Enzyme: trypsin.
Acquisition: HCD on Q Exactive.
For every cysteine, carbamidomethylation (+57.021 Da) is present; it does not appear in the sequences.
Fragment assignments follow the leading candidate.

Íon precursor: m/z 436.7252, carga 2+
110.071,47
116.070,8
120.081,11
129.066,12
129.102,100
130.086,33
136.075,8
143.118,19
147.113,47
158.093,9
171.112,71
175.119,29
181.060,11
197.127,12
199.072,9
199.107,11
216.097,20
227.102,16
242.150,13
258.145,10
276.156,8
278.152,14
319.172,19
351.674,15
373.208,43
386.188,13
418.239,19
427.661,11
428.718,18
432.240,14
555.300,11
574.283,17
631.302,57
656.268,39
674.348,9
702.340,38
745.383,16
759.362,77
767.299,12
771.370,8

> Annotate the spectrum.
147.113 y1 +K
276.156 y2 +E
373.208 y3 +P
574.283 y6 +GGS
631.302 y7 +G
702.340 y8 +A
351.674 y8++
759.362 y9 +G
171.112 b2 +LG
242.150 b3 +A
129.102 y1-H2O
130.086 y1-NH3
258.145 y2-H2O
143.118 a2
129.066 int GA
199.107 int PE-CO
227.102 int PE

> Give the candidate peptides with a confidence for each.
LGAGGGSPEK (confidence 0.99)